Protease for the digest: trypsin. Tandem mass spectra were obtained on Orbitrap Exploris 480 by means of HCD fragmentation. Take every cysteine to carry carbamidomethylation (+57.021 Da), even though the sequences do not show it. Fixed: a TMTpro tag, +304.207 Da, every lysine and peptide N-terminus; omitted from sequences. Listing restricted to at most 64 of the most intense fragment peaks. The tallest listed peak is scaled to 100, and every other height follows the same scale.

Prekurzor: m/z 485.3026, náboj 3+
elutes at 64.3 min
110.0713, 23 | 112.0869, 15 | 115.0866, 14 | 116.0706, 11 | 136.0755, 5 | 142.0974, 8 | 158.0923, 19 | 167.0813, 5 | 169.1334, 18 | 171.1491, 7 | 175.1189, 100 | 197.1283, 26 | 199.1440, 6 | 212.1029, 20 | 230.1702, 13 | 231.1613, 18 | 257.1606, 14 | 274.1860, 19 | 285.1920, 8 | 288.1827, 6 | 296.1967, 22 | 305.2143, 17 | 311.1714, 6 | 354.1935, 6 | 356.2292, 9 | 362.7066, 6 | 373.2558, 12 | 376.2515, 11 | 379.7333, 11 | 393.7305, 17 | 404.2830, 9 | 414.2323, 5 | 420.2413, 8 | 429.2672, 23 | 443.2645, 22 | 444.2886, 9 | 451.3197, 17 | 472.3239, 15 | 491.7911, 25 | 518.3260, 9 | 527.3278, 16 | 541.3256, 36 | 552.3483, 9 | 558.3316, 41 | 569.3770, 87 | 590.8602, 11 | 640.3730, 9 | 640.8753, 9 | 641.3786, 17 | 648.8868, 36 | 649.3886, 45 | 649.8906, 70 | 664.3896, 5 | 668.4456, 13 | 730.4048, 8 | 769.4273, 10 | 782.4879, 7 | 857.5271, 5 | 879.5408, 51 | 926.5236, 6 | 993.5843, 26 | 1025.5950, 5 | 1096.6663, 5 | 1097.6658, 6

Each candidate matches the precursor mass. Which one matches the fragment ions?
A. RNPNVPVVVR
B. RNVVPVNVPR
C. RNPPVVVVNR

Answer: A

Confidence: almost certain
Peak labels: imm R-NH3 at 112.0869, y1-NH3 at 158.0923, internal-VP-CO at 169.1334, internal-VV-CO at 171.1491, y1 at 175.1189, internal-VP at 197.1283, internal-VV at 199.1440, internal-NP at 212.1029, b1++ at 231.1613, y2-NH3 at 257.1606, y2 at 274.1860, y5++ at 285.1920, b2++ at 288.1827, internal-VPV at 296.1967, tag ion at 305.2143, internal-PNV at 311.1714, y3-NH3 at 356.2292, y3 at 373.2558, b4++ at 393.7305, b5++ at 443.2645, y4 at 472.3239, b6++ at 491.7911, b7++ at 541.3256, y5-NH3 at 552.3483, b2-NH3 at 558.3316, y5 at 569.3770, b8++ at 590.8602, y6 at 668.4456, b4-NH3 at 769.4273, y7 at 782.4879, y8 at 879.5408, y9 at 993.5843